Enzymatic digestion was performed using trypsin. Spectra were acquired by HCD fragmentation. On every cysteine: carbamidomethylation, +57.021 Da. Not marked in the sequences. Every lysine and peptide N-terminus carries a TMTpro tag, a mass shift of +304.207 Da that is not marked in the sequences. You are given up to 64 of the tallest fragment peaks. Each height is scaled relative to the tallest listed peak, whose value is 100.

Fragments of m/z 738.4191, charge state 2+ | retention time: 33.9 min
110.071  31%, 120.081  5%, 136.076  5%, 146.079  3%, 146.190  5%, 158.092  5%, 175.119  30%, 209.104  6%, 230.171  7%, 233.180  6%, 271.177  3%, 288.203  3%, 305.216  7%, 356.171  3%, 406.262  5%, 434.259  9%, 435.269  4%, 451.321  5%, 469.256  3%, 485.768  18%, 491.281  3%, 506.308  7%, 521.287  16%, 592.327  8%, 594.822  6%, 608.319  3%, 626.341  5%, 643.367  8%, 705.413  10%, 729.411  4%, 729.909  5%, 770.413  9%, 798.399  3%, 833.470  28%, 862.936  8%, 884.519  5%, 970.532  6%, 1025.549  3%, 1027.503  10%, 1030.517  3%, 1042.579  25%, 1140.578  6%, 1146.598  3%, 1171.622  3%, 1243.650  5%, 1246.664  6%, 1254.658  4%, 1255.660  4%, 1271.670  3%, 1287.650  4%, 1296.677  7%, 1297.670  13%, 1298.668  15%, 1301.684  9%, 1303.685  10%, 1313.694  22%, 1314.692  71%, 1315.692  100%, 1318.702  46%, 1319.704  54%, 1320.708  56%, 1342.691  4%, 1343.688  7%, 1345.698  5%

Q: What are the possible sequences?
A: EGTLQHAFLR (99%)

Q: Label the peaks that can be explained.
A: 175.119 (y1 +R), 288.203 (y2 +L), 435.269 (y3 +F), 506.308 (y4 +A), 643.367 (y5 +H), 884.519 (y7 +LQ), 1042.579 (y9 +GT), 434.259 (b1 +E), 491.281 (b2 +G), 592.327 (b3 +T), 705.413 (b4 +L), 833.470 (b5 +Q), 970.532 (b6 +H), 485.768 (b6²⁺), 521.287 (b7²⁺ +A), 594.822 (b8²⁺ +F), 158.092 (y1-NH3), 271.177 (y2-NH3), 626.341 (y5-NH3), 1025.549 (y9-NH3), 1171.622 (b8-NH3), 406.262 (a1), 729.411 (precursor-H2O²⁺), 729.909 (precursor-NH3²⁺), 356.171 (int. HAF), 469.256 (int. HAFL), 110.071 (immonium H), 120.081 (immonium F), 305.216 (intact tag)

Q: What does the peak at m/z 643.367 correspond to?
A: The annotation at m/z 643.367 is y5, which stands for the last 5 residues (HAFLR), charge 1+.

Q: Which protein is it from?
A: BOS complex subunit NCLN (NCLN, Q969V3), residues 330 to 339.

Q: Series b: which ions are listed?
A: b1, b2, b3, b4, b5, b6, b7 and b8.